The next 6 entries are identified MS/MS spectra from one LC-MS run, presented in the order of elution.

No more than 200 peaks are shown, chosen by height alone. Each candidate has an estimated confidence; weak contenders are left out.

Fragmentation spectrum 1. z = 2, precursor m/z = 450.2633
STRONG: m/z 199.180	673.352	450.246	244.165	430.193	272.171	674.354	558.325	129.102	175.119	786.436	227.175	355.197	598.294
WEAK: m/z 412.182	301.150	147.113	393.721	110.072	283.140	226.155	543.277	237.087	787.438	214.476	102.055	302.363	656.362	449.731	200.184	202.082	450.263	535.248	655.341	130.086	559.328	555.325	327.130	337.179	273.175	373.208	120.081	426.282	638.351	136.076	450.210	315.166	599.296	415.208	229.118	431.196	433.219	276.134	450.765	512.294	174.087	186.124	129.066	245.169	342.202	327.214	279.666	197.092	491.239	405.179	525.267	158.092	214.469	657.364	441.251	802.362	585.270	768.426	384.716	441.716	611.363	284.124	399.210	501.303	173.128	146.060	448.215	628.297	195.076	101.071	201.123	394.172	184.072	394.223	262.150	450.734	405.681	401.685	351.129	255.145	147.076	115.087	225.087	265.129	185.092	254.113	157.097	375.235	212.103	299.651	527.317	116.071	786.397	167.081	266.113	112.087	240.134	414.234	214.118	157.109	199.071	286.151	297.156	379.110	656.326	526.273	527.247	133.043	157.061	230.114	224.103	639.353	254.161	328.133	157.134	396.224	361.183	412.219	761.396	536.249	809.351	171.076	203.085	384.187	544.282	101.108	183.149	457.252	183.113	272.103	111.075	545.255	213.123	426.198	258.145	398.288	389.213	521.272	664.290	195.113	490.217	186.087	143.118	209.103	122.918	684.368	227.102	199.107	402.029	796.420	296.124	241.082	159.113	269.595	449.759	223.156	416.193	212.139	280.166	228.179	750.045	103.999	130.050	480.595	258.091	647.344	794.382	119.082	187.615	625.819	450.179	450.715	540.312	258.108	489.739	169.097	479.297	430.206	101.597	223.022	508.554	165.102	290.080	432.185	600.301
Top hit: LIDGKEPK
Confidence in the match: confident
Next best: none
Identified fragments:
m/z 147.113: y1
m/z 244.165: y2
m/z 373.208: y3
m/z 501.303: y4
m/z 558.325: y5
m/z 279.666: y5++
m/z 673.352: y6
m/z 337.179: y6++
m/z 786.436: y7
m/z 393.721: y7++
m/z 227.175: b2
m/z 342.202: b3
m/z 527.317: b5
m/z 656.362: b6
m/z 129.102: y1-H2O
m/z 130.086: y1-NH3
m/z 226.155: y2-H2O
m/z 355.197: y3-H2O
m/z 540.312: y5-H2O
m/z 655.341: y6-H2O
m/z 656.326: y6-NH3
m/z 768.426: y7-H2O
m/z 384.716: y7-H2O++
m/z 638.351: b6-H2O
m/z 199.180: a2
m/z 450.263: precursor++
m/z 186.124: internal GK
m/z 199.107: internal EP-CO
m/z 201.123: internal ID-CO
m/z 227.102: internal EP
m/z 229.118: internal ID
m/z 240.134: internal KE-H2O
m/z 258.145: internal KE
m/z 297.156: internal GKE-H2O
m/z 301.150: internal DGK
m/z 315.166: internal GKE
m/z 412.219: internal GKEP
m/z 414.234: internal IDGK
m/z 430.193: internal DGKE
m/z 101.108: immonium K
m/z 102.055: immonium E
m/z 200.184: a2 iso1
m/z 228.179: b2 iso1
m/z 245.169: y2 iso1
m/z 280.166: y5++ iso1
m/z 394.223: y7++ iso1
m/z 431.196: internal DGKE iso1
m/z 450.765: precursor++ iso1
m/z 559.328: y5 iso1
m/z 639.353: b6-H2O iso1
m/z 657.364: b6 iso1
m/z 674.354: y6 iso1
m/z 787.438: y7 iso1

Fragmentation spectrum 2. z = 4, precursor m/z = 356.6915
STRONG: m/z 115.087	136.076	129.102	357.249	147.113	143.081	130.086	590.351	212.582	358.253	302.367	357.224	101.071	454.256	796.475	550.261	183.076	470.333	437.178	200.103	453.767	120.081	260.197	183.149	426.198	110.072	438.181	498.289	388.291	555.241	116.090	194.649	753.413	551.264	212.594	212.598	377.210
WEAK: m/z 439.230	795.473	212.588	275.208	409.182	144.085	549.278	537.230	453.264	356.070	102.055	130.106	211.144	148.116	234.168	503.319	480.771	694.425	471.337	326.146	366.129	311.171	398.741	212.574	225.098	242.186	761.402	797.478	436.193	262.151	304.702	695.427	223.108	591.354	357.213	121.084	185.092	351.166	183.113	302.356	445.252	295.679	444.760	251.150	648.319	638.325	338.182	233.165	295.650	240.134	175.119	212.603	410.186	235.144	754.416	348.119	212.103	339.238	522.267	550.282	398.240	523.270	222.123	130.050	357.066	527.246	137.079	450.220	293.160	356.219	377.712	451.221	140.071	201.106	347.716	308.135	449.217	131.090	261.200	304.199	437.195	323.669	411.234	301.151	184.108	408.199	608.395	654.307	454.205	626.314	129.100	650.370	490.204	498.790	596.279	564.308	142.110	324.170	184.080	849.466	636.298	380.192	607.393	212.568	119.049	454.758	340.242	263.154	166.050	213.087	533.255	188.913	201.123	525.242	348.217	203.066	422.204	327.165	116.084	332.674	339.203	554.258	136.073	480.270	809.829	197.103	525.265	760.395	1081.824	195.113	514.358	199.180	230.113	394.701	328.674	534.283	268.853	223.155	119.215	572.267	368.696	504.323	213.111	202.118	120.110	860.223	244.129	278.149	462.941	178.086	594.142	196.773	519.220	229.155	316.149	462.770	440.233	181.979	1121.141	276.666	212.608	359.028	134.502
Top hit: QKADEVYSDLKK
Confidence in the match: confident
Next best: none
Identified fragments:
m/z 147.113: y1
m/z 275.208: y2
m/z 388.291: y3
m/z 194.649: y3++
m/z 503.319: y4
m/z 590.351: y5
m/z 295.679: y5++
m/z 753.413: y6
m/z 377.210: y6++
m/z 572.267: b5
m/z 129.102: y1-H2O
m/z 130.086: y1-NH3
m/z 368.696: y6-NH3++
m/z 240.134: b2-NH3
m/z 120.081: b2-H2O++
m/z 311.171: b3-NH3
m/z 426.198: b4-NH3
m/z 213.111: b4-H2O++
m/z 554.258: b5-H2O
m/z 555.241: b5-NH3
m/z 654.307: b6-NH3
m/z 327.165: b6-H2O++
m/z 101.071: a1
m/z 316.149: internal SDL
m/z 348.119: internal YSD-H2O
m/z 357.213: internal DLK
m/z 366.129: internal YSD
m/z 102.055: immonium E
m/z 136.076: immonium Y
m/z 130.106: y1-H2O iso1
m/z 131.090: y1-NH3 iso1
m/z 137.079: immonium Y iso1
m/z 148.116: y1 iso1
m/z 377.712: y6++ iso1
m/z 504.323: y4 iso1
m/z 591.354: y5 iso1
m/z 754.416: y6 iso1

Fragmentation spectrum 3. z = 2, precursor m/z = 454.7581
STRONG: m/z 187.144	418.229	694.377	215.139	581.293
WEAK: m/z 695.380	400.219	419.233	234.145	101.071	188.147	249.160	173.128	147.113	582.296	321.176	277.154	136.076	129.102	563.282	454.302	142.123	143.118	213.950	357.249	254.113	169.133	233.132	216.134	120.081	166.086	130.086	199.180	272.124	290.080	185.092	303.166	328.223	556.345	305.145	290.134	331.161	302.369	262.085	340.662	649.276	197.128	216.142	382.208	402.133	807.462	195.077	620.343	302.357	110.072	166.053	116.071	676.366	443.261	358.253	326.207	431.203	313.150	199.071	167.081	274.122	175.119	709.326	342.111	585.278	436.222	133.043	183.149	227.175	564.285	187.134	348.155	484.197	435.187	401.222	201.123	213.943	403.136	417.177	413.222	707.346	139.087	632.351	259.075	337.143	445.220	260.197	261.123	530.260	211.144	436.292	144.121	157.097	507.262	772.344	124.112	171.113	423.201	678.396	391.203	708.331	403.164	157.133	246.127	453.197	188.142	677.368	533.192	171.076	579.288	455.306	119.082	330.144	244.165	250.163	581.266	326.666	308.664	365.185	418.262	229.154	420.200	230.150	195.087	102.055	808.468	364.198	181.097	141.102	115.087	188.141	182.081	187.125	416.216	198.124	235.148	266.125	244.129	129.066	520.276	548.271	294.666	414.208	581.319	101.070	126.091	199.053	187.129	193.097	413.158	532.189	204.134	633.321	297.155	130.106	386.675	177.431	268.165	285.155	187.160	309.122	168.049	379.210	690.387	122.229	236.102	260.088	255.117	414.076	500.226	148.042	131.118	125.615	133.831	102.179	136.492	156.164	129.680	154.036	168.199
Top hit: TIIYPSSK
Confidence in the match: confident
Next best: none
Identified fragments:
m/z 147.113: y1
m/z 234.145: y2
m/z 321.176: y3
m/z 418.229: y4
m/z 581.293: y5
m/z 694.377: y6
m/z 807.462: y7
m/z 215.139: b2
m/z 328.223: b3
m/z 129.102: y1-H2O
m/z 130.086: y1-NH3
m/z 216.134: y2-H2O
m/z 303.166: y3-H2O
m/z 400.219: y4-H2O
m/z 563.282: y5-H2O
m/z 676.366: y6-H2O
m/z 197.128: b2-H2O
m/z 187.144: a2
m/z 157.097: internal PS-CO
m/z 167.081: internal PS-H2O
m/z 185.092: internal PS
m/z 199.180: internal II-CO
m/z 227.175: internal II
m/z 249.160: internal IY-CO
m/z 254.113: internal PSS-H2O
m/z 261.123: internal YP
m/z 272.124: internal PSS
m/z 277.154: internal IY
m/z 330.144: internal YPS-H2O
m/z 348.155: internal YPS
m/z 435.187: internal YPSS
m/z 136.076: immonium Y
m/z 130.106: y1-H2O iso1
m/z 216.142: b2 iso1
m/z 235.148: y2 iso1
m/z 250.163: internal IY-CO iso1
m/z 255.117: internal PSS-H2O iso1
m/z 401.222: y4-H2O iso1
m/z 419.233: y4 iso1
m/z 564.285: y5-H2O iso1
m/z 582.296: y5 iso1
m/z 677.368: y6-H2O iso1
m/z 695.380: y6 iso1
m/z 808.468: y7 iso1

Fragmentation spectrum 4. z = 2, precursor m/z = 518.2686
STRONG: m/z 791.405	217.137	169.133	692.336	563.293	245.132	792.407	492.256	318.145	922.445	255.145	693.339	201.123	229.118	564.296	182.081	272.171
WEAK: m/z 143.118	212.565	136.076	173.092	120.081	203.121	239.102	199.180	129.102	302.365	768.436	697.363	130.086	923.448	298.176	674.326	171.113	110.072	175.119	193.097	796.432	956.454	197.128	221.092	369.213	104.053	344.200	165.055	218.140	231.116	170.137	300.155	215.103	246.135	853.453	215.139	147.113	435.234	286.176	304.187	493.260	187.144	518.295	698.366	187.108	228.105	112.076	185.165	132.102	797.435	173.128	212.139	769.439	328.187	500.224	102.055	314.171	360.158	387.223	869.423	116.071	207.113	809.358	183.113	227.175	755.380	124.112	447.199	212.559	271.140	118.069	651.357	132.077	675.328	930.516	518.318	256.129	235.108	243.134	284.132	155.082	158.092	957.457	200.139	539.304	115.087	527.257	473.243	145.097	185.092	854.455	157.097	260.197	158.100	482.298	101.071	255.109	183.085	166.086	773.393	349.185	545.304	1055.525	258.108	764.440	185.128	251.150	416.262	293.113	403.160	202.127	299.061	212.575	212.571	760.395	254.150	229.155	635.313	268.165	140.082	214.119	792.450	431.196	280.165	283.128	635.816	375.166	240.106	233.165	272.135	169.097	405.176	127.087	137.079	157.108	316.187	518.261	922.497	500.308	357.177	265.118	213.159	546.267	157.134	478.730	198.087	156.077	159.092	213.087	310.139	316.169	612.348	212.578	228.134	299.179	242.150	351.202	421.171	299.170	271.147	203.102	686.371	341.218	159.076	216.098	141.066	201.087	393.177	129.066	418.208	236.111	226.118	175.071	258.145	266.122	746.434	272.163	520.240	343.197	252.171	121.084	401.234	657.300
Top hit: LMVEAGYPR
Confidence in the match: confident
Next best: none
Identified fragments:
m/z 175.119: y1
m/z 272.171: y2
m/z 435.234: y3
m/z 492.256: y4
m/z 563.293: y5
m/z 692.336: y6
m/z 791.405: y7
m/z 922.445: y8
m/z 245.132: b2
m/z 344.200: b3
m/z 473.243: b4
m/z 157.108: y1-H2O
m/z 158.092: y1-NH3
m/z 255.145: y2-NH3
m/z 418.208: y3-NH3
m/z 546.267: y5-NH3
m/z 674.326: y6-H2O
m/z 773.393: y7-H2O
m/z 217.137: a2
m/z 101.071: internal AG-CO
m/z 129.066: internal AG
m/z 173.092: internal EA-CO
m/z 193.097: internal GY-CO
m/z 201.087: internal EA
m/z 201.123: internal VE-CO
m/z 203.121: internal MV-CO
m/z 221.092: internal GY
m/z 229.118: internal VE
m/z 231.116: internal MV
m/z 258.108: internal EAG
m/z 300.155: internal VEA
m/z 318.145: internal GYP
m/z 357.177: internal VEAG
m/z 360.158: internal MVE
m/z 421.171: internal EAGY
m/z 431.196: internal MVEA
m/z 102.055: immonium E
m/z 104.053: immonium M
m/z 136.076: immonium Y
m/z 137.079: immonium Y iso1
m/z 202.127: internal VE-CO iso1
m/z 218.140: a2 iso1
m/z 246.135: b2 iso1
m/z 493.260: y4 iso1
m/z 564.296: y5 iso1
m/z 675.328: y6-H2O iso1
m/z 693.339: y6 iso1
m/z 792.407: y7 iso1
m/z 923.448: y8 iso1

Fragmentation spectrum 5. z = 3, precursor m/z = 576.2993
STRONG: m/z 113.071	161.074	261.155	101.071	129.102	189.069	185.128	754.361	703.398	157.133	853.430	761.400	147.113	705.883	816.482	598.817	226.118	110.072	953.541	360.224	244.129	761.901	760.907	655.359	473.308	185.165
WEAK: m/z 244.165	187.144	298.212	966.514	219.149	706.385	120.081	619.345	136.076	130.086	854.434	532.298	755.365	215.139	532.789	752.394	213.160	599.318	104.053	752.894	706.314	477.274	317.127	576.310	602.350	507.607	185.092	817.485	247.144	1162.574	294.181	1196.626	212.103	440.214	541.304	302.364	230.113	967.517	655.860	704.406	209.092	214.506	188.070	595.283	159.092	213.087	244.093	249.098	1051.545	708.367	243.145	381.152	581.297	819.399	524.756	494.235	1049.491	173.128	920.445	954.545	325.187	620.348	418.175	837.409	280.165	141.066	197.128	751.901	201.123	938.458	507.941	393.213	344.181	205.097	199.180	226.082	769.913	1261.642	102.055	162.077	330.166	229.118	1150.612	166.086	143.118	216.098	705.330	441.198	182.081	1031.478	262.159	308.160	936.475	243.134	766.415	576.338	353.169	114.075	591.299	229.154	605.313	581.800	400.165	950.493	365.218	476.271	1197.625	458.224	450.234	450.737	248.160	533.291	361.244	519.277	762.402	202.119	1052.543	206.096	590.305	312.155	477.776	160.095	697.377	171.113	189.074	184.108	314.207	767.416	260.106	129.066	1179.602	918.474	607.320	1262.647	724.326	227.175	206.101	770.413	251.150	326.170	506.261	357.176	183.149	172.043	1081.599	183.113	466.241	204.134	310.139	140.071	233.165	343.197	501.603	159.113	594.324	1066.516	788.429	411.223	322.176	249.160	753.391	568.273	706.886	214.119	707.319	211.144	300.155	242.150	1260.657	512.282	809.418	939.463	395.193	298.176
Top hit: GMQTLDQHLTELVNK
Confidence in the match: confident
Next best: none
Identified fragments:
m/z 147.113: y1
m/z 261.155: y2
m/z 360.224: y3
m/z 473.308: y4
m/z 602.350: y5
m/z 703.398: y6
m/z 816.482: y7
m/z 953.541: y8
m/z 477.274: y8++
m/z 1081.599: y9
m/z 541.304: y9++
m/z 1196.626: y10
m/z 598.817: y10++
m/z 655.359: y11++
m/z 705.883: y12++
m/z 769.913: y13++
m/z 189.069: b2
m/z 317.127: b3
m/z 418.175: b4
m/z 129.102: y1-H2O
m/z 130.086: y1-NH3
m/z 243.145: y2-H2O
m/z 244.129: y2-NH3
m/z 343.197: y3-NH3
m/z 532.298: y9-H2O++
m/z 532.789: y9-NH3++
m/z 1179.602: y10-NH3
m/z 590.305: y10-NH3++
m/z 760.907: y13-H2O++
m/z 761.400: y13-NH3++
m/z 400.165: b4-H2O
m/z 161.074: a2
m/z 312.155: internal TLD-H2O
m/z 326.170: internal LTE-H2O
m/z 330.166: internal TLD
m/z 344.181: internal LTE
m/z 357.176: internal LDQ
m/z 381.152: internal DQH
m/z 458.224: internal QTLD
m/z 494.235: internal LDQH
m/z 101.071: immonium Q
m/z 102.055: immonium E
m/z 104.053: immonium M
m/z 110.072: immonium H
m/z 162.077: a2 iso1
m/z 262.159: y2 iso1
m/z 477.776: y8++ iso1
m/z 533.291: y9-NH3++ iso1
m/z 599.318: y10++ iso1
m/z 655.860: y11++ iso1
m/z 704.406: y6 iso1
m/z 706.385: y12++ iso1
m/z 706.886: y12++ iso2
m/z 761.901: y13-NH3++ iso1
m/z 762.402: y13-NH3++ iso2
m/z 770.413: y13++ iso1
m/z 817.485: y7 iso1
m/z 954.545: y8 iso1
m/z 1197.625: y10 iso1

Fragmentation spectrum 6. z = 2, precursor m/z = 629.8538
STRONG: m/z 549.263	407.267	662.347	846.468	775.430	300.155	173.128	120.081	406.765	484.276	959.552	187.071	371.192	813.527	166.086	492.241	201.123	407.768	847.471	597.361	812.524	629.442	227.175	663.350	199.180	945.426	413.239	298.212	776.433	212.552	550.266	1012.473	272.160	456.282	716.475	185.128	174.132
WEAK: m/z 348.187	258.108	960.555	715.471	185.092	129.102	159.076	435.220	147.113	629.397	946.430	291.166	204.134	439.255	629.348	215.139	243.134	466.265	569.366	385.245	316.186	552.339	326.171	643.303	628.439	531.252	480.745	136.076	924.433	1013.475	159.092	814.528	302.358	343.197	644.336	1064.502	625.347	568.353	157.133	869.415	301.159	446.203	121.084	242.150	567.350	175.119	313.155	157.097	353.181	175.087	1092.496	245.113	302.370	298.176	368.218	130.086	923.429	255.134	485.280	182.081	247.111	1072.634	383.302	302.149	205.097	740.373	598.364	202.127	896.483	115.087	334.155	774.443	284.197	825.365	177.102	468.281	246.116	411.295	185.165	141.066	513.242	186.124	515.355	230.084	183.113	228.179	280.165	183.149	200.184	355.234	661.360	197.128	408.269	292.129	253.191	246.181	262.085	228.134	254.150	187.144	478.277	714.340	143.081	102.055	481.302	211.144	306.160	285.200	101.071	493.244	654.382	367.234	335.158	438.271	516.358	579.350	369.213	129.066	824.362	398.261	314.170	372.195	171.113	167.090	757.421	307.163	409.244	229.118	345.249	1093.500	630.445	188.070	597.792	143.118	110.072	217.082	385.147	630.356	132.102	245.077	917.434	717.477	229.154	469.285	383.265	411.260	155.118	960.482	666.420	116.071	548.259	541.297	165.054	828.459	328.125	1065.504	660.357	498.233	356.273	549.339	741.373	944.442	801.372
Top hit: GEILAIIGGSGSGK
Confidence in the match: confident
Next best: none
Identified fragments:
m/z 147.113: y1
m/z 204.134: y2
m/z 291.166: y3
m/z 348.187: y4
m/z 435.220: y5
m/z 492.241: y6
m/z 549.263: y7
m/z 662.347: y8
m/z 775.430: y9
m/z 846.468: y10
m/z 959.552: y11
m/z 1072.634: y12
m/z 187.071: b2
m/z 300.155: b3
m/z 413.239: b4
m/z 484.276: b5
m/z 597.361: b6
m/z 129.102: y1-H2O
m/z 130.086: y1-NH3
m/z 186.124: y2-H2O
m/z 531.252: y7-H2O
m/z 644.336: y8-H2O
m/z 757.421: y9-H2O
m/z 828.459: y10-H2O
m/z 466.265: b5-H2O
m/z 579.350: b6-H2O
m/z 159.076: a2
m/z 272.160: a3
m/z 385.245: a4
m/z 456.282: a5
m/z 569.366: a6
m/z 143.118: internal IG-CO
m/z 157.133: internal LA-CO
m/z 171.113: internal IG
m/z 185.128: internal LA
m/z 199.180: internal IL-CO
m/z 215.139: internal EI-CO
m/z 227.175: internal IL
m/z 228.134: internal IGG
m/z 243.134: internal EI
m/z 284.197: internal IIG
m/z 298.212: internal ILA
m/z 355.234: internal AIIG
m/z 411.295: internal ILAI
m/z 102.055: immonium E
m/z 200.184: internal IL-CO iso1
m/z 228.179: internal IL iso1
m/z 301.159: b3 iso1
m/z 485.280: b5 iso1
m/z 493.244: y6 iso1
m/z 550.266: y7 iso1
m/z 598.364: b6 iso1
m/z 663.350: y8 iso1
m/z 776.433: y9 iso1
m/z 847.471: y10 iso1
m/z 960.555: y11 iso1

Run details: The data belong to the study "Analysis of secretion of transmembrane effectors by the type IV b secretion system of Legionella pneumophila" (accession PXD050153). The sample was obtained from Legionella pneumophila. The enzyme used for digestion was trypsin. Run on Q Exactive, fragmented with HCD.